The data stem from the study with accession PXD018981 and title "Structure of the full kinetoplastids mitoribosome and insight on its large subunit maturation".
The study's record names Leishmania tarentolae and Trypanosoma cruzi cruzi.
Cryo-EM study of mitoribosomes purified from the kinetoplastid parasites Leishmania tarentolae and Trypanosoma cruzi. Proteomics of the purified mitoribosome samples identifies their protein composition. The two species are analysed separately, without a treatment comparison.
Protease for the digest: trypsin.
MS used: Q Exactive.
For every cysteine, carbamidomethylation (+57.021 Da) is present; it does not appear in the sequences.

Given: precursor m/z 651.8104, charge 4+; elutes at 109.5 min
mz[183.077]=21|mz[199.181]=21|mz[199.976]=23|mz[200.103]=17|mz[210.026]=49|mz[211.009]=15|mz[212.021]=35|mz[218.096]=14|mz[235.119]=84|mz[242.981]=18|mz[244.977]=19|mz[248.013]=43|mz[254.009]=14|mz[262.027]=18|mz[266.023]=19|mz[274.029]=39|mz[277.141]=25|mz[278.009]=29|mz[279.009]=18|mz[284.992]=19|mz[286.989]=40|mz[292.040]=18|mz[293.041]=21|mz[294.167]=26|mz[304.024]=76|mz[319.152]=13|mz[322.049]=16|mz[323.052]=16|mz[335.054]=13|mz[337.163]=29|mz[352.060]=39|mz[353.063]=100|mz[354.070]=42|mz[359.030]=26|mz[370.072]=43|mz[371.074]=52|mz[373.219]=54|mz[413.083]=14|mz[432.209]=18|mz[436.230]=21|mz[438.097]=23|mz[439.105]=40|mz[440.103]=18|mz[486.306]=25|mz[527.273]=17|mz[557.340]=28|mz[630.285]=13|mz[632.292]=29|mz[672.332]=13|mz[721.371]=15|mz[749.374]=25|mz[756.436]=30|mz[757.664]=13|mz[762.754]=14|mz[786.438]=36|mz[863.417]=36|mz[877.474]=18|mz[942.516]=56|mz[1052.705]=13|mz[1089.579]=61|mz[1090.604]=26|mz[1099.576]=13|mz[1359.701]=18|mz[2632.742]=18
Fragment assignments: 1089.58 -> y9; 942.52 -> y8; 373.22 -> y3; 863.42 -> b8; 756.44 -> y7; 632.29 -> b6-H2O; 557.34 -> y5; 294.17 -> b2; 277.14 -> b2-NH3; 749.37 -> b7; 486.31 -> y4; 432.21 -> b8++; 721.37 -> a7
Best candidate: HRPDGSVNMGDDPHFWAQALPTR (0.90)
Modifications: none
Calculated monoisotopic mass: 2603.2088 Da
Matched intensity: 24%
Bonds covered: 9 of 22
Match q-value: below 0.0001
Source protein: Phosphatidylethanolamine-binding protein (LtaPh_3218800, A0A640KQW7)
Position in protein: 514-536
Precursor neutral mass: 2603.212 Da
Stretches of unproven order: H1-R2, P3-V7, M9-H14, A17-Q18, P21-R23